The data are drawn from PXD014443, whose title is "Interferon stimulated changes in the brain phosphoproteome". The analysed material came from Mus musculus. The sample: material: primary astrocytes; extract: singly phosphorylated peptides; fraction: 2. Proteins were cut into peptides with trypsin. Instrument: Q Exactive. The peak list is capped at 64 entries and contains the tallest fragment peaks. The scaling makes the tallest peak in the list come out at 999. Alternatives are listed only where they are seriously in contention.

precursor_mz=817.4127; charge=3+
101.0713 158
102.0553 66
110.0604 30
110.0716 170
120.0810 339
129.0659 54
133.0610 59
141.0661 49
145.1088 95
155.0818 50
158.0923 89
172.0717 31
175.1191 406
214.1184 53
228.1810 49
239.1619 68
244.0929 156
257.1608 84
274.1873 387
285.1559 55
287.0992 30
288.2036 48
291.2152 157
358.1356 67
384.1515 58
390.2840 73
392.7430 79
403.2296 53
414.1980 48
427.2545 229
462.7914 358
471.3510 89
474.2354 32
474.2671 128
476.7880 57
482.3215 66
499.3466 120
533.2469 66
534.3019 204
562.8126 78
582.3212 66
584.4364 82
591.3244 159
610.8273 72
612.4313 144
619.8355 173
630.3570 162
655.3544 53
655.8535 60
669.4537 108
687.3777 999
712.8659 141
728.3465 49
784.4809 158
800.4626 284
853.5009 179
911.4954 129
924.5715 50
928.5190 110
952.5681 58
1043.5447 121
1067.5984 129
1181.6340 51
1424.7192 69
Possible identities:
* [iTRAQ4plex]-RVVLGDS[Phospho]VDGGGADQLGGVAEVR (99%)
Mods: an iTRAQ 4-plex tag on the N-terminus and phosphorylation on S7
Molecular formula: C96[13C]3H169N31[15N]O38P
Precursor error: +3.2 ppm
Cleavages seen: 13 of 22
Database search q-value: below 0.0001
Source protein: Guided entry of tail-anchored proteins factor CAMLG (Camlg, P49070)
Location: 82-104
Taxon: Mus musculus
Order not shown by the fragments: R1-V3, S7-A13, G18-V19
Peak assignments: Q immonium at 101.0713, E immonium at 102.0553, internal GA at 129.0659, intact tag at 145.1088, y1-NH3 at 158.0923, internal GGG at 172.0717, y1 at 175.1191, internal GGV at 214.1184, internal DQ at 244.0929, y2-NH3 at 257.1608, y2 at 274.1873, internal GGVA at 285.1559, internal DGGG at 287.0992, b6++ at 392.7430, y3 at 403.2296, internal DQLG at 414.1980, b7-H3PO4++ at 427.2545, a3 at 471.3510, y4 at 474.2671, b8-H3PO4++ at 476.7880, b3-NH3 at 482.3215, b3 at 499.3466, b9-H3PO4++ at 534.3019, b10-H3PO4++ at 562.8126, a4 at 584.4364, b11-H3PO4++ at 591.3244, b4 at 612.4313, b12-H3PO4++ at 619.8355, y6 at 630.3570, b13-H3PO4++ at 655.3544, b13-H3PO4++ M+1 at 655.8535, b5 at 669.4537, y7 at 687.3777, b14-H3PO4++ at 712.8659, b6 at 784.4809, y8 at 800.4626, b7-H3PO4 at 853.5009, y9-NH3 at 911.4954, y9 at 928.5190, b8-H3PO4 at 952.5681, y10 at 1043.5447, b9-H3PO4 at 1067.5984, b11-H3PO4 at 1181.6340, b14-H3PO4 at 1424.7192